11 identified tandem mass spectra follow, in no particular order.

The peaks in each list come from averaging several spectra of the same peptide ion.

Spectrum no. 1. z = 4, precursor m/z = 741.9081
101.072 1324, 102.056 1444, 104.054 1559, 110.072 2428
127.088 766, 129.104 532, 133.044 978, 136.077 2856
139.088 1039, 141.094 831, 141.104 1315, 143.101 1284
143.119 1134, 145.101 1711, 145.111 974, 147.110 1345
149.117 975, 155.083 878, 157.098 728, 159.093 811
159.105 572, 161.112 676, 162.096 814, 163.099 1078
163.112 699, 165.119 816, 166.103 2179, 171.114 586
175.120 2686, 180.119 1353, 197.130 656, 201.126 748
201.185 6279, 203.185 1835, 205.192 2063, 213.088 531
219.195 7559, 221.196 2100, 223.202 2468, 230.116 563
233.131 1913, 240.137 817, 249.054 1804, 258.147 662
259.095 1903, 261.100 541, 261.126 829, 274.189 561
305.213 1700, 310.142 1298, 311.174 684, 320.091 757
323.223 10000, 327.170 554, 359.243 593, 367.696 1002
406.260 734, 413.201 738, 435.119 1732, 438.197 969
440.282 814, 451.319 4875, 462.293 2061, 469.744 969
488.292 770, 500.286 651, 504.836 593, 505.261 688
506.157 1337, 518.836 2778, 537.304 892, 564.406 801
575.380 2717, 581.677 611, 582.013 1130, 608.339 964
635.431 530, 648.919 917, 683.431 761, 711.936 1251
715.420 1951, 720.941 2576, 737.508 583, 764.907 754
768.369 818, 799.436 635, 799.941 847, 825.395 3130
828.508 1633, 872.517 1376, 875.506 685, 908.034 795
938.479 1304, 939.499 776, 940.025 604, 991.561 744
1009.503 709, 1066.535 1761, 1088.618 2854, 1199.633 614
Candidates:
1) (+304.21)-TMAC(+57.02)GIAGLSVATDSLSAIK(+304.21)YAR 90%
Organism: Escherichia coli
Annotated peaks:
mz,ion
175.120,y1
406.260,b1
537.304,b2
608.339,b3
768.369,b4
825.395,b5
938.479,b6
1009.503,b7
1066.535,b8
104.054,M immonium
133.044,C(cam) immonium
136.077,Y immonium
305.213,intact tag

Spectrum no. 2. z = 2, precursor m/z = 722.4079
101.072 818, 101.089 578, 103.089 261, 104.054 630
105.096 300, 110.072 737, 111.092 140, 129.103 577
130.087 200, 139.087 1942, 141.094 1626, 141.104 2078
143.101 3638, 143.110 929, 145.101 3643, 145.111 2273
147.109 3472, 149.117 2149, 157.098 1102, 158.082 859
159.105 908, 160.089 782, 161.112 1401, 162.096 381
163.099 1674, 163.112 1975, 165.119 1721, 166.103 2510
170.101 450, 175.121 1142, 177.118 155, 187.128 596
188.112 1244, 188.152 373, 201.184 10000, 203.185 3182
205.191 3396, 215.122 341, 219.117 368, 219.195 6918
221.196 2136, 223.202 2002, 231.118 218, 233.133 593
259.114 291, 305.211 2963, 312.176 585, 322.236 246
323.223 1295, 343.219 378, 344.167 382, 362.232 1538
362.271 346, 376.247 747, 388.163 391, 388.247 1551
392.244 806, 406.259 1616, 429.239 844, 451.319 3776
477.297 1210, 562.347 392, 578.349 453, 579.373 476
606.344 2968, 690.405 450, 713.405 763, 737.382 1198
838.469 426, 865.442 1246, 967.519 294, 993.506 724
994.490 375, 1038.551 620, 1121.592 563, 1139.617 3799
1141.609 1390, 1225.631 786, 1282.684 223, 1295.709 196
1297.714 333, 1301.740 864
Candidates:
1) (+304.21)-TAEMQQK(+304.21) 99%
Organism: Escherichia coli
Annotated peaks:
mz,ion
451.319,y1
579.373,y2
838.469,y4
967.519,y5
1038.551,y6
406.259,b1
477.297,b2
606.344,b3
737.382,b4
865.442,b5
993.506,b6
562.347,y2-NH3
690.405,y3-NH3
578.349,a3
713.405,precursor-H2O^2
101.072,Q immonium
104.054,M immonium
305.211,intact tag

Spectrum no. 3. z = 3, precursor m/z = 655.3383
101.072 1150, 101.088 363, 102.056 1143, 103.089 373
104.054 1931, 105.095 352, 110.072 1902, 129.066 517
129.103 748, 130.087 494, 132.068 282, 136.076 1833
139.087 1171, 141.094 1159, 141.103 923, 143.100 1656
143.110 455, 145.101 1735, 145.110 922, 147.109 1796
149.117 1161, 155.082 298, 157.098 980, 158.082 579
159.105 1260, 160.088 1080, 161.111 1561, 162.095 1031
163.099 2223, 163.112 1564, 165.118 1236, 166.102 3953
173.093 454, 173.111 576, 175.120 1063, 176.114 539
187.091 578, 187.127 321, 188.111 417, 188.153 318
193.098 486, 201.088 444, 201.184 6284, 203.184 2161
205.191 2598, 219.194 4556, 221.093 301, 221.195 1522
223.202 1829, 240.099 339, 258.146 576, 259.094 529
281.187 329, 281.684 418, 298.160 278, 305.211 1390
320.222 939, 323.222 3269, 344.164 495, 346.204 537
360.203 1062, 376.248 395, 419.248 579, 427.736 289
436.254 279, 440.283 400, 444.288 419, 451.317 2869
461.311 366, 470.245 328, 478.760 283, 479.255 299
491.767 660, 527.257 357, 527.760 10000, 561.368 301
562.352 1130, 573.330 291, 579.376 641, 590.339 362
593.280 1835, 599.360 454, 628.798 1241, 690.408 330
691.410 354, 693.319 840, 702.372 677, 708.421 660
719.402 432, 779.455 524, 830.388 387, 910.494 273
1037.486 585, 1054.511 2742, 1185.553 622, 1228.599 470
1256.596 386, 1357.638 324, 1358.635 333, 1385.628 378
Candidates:
1) (+304.21)-REEYGDMAEQK(+304.21) 99%
Organism: Escherichia coli
Annotated peaks:
mz,ion
451.317,y1
579.376,y2
708.421,y3
779.455,y4
910.494,y5
461.311,b1
719.402,b3
360.203,b3^2
470.245,b5^2
1054.511,b6
527.760,b6^2
1185.553,b7
593.280,b7^2
1256.596,b8
628.798,b8^2
1385.628,b9
693.319,b9^2
561.368,y2-H2O
281.684,y2-NH3^2
690.408,y3-H2O
346.204,y3-NH3^2
1228.599,y8-NH3
1357.638,y9-NH3
573.330,b2-NH3
702.372,b3-NH3
1037.486,b6-NH3
691.410,a3
101.072,Q immonium
102.056,E immonium
104.054,M immonium
136.076,Y immonium
305.211,intact tag
1358.635,y9-NH3+i

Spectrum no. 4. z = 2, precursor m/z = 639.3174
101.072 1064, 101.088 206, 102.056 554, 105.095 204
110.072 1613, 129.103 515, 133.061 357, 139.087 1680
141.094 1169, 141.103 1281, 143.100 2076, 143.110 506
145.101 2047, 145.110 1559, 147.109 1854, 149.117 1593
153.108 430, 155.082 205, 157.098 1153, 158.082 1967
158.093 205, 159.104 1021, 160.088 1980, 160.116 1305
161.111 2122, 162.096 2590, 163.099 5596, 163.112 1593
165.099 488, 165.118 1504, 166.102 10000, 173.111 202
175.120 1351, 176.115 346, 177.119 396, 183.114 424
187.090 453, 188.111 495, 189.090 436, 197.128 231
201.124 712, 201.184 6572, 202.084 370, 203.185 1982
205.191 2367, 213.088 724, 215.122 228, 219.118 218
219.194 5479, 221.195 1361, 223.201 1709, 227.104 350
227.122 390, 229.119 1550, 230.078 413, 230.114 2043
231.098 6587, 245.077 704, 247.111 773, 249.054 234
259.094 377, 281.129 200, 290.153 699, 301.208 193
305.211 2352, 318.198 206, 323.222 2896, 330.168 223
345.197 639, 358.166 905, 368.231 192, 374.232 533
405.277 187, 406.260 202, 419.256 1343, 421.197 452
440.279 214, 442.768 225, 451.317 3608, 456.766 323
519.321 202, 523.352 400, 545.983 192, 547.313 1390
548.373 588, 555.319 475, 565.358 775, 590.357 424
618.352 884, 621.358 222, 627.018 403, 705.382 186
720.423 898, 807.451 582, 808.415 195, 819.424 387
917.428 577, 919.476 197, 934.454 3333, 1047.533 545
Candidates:
1) (+304.21)-NQASNDLPN(+0.98) 90%
Organism: Escherichia coli
Annotated peaks:
mz,ion
231.098,y2
419.256,b1
547.313,b2
618.352,b3
705.382,b4
819.424,b5
934.454,b6
1047.533,b7
213.088,y2-H2O
917.428,b6-NH3
519.321,a2
590.357,a3
101.072,Q immonium
305.211,intact tag

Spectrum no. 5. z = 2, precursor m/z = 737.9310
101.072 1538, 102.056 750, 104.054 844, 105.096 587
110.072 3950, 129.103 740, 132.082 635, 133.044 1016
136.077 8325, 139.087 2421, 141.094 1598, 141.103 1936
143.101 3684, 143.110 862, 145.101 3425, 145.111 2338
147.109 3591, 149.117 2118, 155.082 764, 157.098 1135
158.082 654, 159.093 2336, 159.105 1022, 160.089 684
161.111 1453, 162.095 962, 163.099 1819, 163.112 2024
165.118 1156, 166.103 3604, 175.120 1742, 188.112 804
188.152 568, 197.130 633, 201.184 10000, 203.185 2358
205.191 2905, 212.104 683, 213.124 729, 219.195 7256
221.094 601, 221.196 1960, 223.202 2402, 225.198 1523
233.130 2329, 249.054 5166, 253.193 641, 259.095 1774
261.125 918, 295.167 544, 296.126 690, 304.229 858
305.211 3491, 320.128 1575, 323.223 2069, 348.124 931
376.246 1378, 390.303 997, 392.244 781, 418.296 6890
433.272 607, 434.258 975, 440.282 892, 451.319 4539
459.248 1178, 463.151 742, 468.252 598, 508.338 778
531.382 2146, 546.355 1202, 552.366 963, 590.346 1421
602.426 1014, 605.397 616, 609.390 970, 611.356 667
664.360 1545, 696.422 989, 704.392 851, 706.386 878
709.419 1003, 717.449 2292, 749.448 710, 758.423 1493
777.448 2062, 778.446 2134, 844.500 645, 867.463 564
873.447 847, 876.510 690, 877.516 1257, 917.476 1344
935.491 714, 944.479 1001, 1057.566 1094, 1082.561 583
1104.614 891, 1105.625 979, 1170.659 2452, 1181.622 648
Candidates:
1) (+304.21)-LLADFC(+57.02)K(+304.21) 90%
Organism: Escherichia coli
Annotated peaks:
mz,ion
451.319,y1
611.356,y2
758.423,y3
873.447,y4
944.479,y5
1057.566,y6
418.296,b1
531.382,b2
602.426,b3
717.449,b4
390.303,a1
133.044,C(cam) immonium
305.211,intact tag

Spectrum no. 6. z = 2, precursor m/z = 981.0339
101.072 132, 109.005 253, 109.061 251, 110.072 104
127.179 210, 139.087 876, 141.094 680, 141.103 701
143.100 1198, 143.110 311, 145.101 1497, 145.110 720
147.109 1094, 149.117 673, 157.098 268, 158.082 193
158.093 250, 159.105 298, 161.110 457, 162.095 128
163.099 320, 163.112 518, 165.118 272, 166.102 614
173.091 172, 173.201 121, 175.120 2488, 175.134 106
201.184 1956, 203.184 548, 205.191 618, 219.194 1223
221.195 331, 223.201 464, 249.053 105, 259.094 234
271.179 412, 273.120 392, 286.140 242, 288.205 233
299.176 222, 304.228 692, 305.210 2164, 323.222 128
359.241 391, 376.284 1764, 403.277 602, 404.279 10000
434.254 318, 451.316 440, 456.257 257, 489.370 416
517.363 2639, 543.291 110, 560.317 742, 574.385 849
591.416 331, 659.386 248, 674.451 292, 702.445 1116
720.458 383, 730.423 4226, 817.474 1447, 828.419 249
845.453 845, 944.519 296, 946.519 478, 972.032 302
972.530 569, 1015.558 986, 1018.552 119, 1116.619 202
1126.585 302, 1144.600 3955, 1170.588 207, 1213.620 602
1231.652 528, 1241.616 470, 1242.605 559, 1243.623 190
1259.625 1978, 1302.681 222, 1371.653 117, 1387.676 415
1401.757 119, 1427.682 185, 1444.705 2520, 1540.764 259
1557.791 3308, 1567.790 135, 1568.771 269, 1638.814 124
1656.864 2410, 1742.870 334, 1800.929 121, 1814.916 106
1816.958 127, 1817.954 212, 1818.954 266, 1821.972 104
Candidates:
1) (+304.21)-VIGQN(+0.98)EAVDAVSNAIR 99%
Organism: Escherichia coli
Annotated peaks:
mz,ion
175.120,y1
288.205,y2
359.241,y3
560.317,y5
659.386,y6
730.423,y7
845.453,y8
944.519,y9
1015.558,y10
1144.600,y11
1259.625,y12
1387.676,y13
1444.705,y14
1557.791,y15
404.279,b1
517.363,b2
574.385,b3
702.445,b4
817.474,b5
946.519,b6
1116.619,b8
1231.652,b9
1302.681,b10
1401.757,b11
158.093,y1-NH3
271.179,y2-NH3
456.257,y4-NH3
543.291,y5-NH3
828.419,y8-NH3
1126.585,y11-H2O
1241.616,y12-H2O
1242.605,y12-NH3
1427.682,y14-NH3
1540.764,y15-NH3
376.284,a1
489.370,a2
674.451,a4
972.032,precursor-H2O^2
972.530,precursor-NH3^2
273.120,int. SNA
286.140,int. AVD
299.176,int. IGQ
101.072,Q immonium
305.210,intact tag
1243.623,y12-NH3+i

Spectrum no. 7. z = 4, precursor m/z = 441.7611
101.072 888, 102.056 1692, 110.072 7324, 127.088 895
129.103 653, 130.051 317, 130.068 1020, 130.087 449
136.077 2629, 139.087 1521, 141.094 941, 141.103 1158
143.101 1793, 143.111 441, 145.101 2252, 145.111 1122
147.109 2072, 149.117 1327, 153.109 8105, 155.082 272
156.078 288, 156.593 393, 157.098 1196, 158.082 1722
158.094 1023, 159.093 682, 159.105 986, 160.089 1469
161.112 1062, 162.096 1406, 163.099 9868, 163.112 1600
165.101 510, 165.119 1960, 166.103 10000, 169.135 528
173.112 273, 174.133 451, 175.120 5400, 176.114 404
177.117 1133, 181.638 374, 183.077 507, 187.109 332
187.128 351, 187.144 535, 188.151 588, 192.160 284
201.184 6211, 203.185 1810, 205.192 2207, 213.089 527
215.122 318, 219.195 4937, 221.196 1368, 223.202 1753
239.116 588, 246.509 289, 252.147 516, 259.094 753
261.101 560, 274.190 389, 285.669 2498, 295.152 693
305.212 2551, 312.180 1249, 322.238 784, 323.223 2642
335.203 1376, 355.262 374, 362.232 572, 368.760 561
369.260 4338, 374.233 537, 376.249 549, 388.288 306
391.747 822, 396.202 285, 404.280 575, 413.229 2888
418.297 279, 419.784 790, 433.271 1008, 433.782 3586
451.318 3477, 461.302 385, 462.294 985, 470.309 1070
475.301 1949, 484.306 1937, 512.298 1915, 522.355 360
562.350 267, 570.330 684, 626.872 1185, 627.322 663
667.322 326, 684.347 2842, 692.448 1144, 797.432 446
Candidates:
1) (+304.21)-K(+304.21)ETLGDVTHR 99%
Organism: Escherichia coli
Annotated peaks:
mz,ion
175.120,y1
312.180,y2
156.593,y2^2
413.229,y3
512.298,y4
627.322,y5
684.347,y6
797.432,y7
369.260,b1^2
433.782,b2^2
484.306,b3^2
626.872,b6^2
158.094,y1-NH3
295.152,y2-NH3
396.202,y3-NH3
667.322,y6-NH3
475.301,b3-H2O^2
102.056,E immonium
110.072,H immonium
305.212,intact tag

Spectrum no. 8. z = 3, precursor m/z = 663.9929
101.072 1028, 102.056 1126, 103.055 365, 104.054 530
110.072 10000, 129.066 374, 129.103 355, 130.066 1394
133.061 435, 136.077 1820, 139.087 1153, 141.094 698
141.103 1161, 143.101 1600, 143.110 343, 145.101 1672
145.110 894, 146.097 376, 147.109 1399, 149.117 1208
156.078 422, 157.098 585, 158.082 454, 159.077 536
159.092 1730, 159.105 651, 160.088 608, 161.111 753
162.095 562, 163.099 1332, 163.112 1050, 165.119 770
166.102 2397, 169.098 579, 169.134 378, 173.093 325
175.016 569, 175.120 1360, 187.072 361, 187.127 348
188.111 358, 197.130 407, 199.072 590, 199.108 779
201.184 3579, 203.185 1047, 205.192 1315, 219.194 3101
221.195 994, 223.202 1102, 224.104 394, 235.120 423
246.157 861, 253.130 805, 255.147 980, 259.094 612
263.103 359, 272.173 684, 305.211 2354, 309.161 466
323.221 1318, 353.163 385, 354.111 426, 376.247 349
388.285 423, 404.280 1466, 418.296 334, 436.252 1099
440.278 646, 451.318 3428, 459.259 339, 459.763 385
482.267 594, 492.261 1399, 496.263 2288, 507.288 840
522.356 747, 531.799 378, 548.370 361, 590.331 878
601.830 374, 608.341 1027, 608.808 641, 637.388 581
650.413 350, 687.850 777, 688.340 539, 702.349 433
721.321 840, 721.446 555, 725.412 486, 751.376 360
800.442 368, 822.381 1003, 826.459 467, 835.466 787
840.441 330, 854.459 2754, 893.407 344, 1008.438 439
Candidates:
1) (+304.21)-MATLNFN(+0.98)ATGGDGYPR 99%
Organism: Escherichia coli
Annotated peaks:
mz,ion
175.120,y1
272.173,y2
492.261,y4
721.321,y7
822.381,y8
893.407,y9
1008.438,y10
436.252,b1
507.288,b2
608.341,b3
721.446,b4
835.466,b5
255.147,y2-NH3
590.331,b3-H2O
104.054,M immonium
136.077,Y immonium
305.211,intact tag

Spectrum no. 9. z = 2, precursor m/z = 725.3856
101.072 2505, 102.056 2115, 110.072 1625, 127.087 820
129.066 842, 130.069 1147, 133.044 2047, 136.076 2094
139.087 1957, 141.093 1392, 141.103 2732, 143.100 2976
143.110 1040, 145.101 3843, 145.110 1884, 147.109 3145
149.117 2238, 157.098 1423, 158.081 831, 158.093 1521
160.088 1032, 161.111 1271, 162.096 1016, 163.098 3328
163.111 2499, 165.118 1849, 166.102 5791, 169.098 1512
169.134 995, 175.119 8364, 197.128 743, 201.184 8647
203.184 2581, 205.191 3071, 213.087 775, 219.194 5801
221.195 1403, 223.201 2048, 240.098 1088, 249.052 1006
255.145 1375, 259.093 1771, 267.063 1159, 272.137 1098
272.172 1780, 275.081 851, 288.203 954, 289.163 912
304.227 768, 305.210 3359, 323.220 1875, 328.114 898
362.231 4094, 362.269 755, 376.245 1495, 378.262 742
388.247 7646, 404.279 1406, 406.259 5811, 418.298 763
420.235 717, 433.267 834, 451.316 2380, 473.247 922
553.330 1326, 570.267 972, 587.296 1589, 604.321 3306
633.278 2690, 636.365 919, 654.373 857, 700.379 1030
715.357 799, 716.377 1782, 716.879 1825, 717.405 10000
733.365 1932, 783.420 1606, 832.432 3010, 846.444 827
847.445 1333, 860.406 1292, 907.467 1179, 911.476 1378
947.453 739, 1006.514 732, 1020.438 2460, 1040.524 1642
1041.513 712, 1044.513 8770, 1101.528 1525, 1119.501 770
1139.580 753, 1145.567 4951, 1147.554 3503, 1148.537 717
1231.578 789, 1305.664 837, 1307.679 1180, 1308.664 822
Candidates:
1) (+304.21)-TPDDLPAFNR 99%
Organism: Escherichia coli
Annotated peaks:
mz,ion
175.119,y1
289.163,y2
604.321,y5
717.405,y6
832.432,y7
947.453,y8
1044.513,y9
406.259,b1
733.365,b4
846.444,b5
158.093,y1-NH3
272.137,y2-NH3
587.296,y5-NH3
700.379,y6-NH3
715.357,b4-H2O
378.262,a1
716.377,precursor-H2O^2
716.879,precursor-NH3^2
328.114,int. PDD
305.210,intact tag

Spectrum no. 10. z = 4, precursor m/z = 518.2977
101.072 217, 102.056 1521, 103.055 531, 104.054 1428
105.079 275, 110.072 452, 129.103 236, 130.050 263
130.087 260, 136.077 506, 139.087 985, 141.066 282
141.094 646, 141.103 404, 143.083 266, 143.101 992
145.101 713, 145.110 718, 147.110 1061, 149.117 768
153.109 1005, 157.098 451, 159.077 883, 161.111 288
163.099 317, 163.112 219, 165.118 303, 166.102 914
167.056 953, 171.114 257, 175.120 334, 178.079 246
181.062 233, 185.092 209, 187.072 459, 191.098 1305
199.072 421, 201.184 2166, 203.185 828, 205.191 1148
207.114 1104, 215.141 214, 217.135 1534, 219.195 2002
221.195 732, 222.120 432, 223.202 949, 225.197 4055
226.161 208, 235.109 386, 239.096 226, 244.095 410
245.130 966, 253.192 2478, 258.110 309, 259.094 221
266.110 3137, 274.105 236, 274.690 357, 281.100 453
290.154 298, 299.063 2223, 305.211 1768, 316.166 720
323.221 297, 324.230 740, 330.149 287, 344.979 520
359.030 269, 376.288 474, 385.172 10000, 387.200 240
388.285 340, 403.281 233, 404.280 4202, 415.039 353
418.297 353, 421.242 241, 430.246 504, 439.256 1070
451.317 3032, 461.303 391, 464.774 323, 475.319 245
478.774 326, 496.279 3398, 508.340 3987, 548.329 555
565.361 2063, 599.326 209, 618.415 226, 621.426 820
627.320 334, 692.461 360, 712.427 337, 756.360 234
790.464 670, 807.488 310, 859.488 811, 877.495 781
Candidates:
1) (+304.21)-VLTGDSPFAAN(+0.98)ALGK(+304.21) 99%
Annotated peaks:
mz,ion
451.317,y1
226.161,y1^2
508.340,y2
621.426,y3
692.461,y4
807.488,y5
404.280,b1
618.415,b3
790.464,b5
877.495,b6
859.488,b6-H2O
376.288,a1
305.211,intact tag

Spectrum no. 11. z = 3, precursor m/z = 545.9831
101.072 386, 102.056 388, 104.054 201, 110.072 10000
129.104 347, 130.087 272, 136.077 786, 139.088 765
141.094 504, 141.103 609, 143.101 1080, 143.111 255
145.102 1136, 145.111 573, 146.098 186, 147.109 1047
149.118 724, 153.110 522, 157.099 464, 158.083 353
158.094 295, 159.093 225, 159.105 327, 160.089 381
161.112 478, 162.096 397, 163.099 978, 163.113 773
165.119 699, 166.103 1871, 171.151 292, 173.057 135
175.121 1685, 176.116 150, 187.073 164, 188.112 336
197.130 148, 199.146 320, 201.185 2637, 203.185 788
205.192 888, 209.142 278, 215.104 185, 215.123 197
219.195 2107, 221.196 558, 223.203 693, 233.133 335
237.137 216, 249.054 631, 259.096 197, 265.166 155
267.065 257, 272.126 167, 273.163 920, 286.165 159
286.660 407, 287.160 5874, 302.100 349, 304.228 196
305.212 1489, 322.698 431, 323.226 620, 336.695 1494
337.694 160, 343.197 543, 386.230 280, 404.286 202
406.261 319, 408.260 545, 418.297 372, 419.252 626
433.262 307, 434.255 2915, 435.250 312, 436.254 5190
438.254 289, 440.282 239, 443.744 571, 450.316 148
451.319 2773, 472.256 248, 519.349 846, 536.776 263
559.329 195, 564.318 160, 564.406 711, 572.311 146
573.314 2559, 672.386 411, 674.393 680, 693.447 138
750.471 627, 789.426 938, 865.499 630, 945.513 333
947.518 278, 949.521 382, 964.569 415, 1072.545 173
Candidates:
1) (+304.21)-MHVVDGEIK(+304.21) 99%
Organism: Escherichia coli
Annotated peaks:
mz,ion
451.319,y1
564.406,y2
693.447,y3
750.471,y4
865.499,y5
964.569,y6
436.254,b1
573.314,b2
287.160,b2^2
672.386,b3
336.695,b3^2
386.230,b4^2
443.744,b5^2
472.256,b6^2
1072.545,b7
536.776,b7^2
408.260,a1
171.151,int. VV-CO
173.057,int. DG
187.073,int. GE
199.146,int. VV
209.142,int. HV-CO
215.104,int. VD
237.137,int. HV
272.126,int. VDG
302.100,int. DGE
102.056,E immonium
104.054,M immonium
110.072,H immonium
305.212,intact tag

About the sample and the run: The sample analysed here came from Escherichia coli. Fragmentation | HCD.